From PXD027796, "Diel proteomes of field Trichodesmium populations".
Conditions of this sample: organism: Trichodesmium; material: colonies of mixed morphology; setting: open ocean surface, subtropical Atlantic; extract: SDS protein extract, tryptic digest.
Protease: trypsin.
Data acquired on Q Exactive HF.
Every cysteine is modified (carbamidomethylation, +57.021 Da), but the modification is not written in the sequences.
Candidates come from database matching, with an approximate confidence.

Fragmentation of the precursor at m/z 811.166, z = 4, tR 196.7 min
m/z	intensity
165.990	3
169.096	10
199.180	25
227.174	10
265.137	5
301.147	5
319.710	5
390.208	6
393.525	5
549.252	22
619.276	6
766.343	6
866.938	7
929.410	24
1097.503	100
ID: LIDDASKYLGEQVTQAVITVPAYFNDSQR
Confidence in the match: 90%
PTMs: none
Formula: C144H225N37O48
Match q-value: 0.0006
Order not fixed by the main ion series: D3-A16, V17-V20, P21-A22, N25-D26, S27-R29
Peak identities: 169.096 (internal PA) | 199.180 (a2+) | 227.174 (b2+) | 301.147 (internal TQA) | 390.208 (y3+) | 549.252 (y9++) | 619.276 (y5+) | 766.343 (y6+) | 866.938 (b16++) | 929.410 (y7+) | 1097.503 (y9+)